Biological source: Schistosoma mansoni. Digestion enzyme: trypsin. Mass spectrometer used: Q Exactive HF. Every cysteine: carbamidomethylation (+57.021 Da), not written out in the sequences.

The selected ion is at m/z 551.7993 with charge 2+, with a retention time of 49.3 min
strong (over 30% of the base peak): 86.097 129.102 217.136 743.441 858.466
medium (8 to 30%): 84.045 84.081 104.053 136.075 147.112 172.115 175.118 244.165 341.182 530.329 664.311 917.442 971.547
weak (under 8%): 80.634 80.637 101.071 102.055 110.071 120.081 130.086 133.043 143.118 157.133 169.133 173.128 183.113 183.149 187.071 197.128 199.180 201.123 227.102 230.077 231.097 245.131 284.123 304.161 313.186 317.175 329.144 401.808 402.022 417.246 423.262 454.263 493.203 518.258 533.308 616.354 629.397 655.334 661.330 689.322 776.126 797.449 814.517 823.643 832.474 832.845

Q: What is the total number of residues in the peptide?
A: The peptide has 9 residues.

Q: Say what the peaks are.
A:
175.118 → y1
304.161 → y2
417.246 → y3
530.329 → y4
629.397 → y5
743.441 → y6
858.466 → y7
971.547 → y8
245.131 → b2
217.136 → a2
230.077 → int. DN
329.144 → int. DNV
84.045 → imm(E-H2O)
86.097 → imm(L/I)
102.055 → imm(E)
104.053 → imm(M)

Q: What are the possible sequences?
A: MIDNVLIER, probability 0.99

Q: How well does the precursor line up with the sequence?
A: Calculated m/z: 551.7999; error: -1.1 ppm.